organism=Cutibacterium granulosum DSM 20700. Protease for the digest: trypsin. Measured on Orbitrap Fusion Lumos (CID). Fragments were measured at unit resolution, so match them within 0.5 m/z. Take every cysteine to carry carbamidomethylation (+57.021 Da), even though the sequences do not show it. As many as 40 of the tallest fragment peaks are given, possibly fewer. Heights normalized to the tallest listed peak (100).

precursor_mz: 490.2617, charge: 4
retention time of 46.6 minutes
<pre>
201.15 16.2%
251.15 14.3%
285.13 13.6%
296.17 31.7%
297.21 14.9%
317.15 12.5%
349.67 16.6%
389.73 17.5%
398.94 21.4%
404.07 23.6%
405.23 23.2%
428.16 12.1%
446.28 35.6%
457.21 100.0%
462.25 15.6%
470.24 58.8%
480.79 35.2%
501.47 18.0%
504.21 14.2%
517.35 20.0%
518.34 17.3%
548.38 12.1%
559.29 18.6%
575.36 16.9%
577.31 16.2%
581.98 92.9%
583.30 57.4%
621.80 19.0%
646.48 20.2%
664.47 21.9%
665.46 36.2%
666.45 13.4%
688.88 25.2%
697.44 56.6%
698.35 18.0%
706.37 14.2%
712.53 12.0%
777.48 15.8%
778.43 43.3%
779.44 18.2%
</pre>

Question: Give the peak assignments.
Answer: 470.24 y4, 583.30 y5 +L, 697.44 y6 +N, 398.94 y7++ +V, 577.31 y10++ +LQD, 501.47 y13+++ +LHV, 285.13 b2 +HF, 457.21 b4 +GD, 581.98 b10++, 698.35 y6 isotope

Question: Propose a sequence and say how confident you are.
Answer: HFGDLHVLQDVNLSVHK
Probability correct: 99%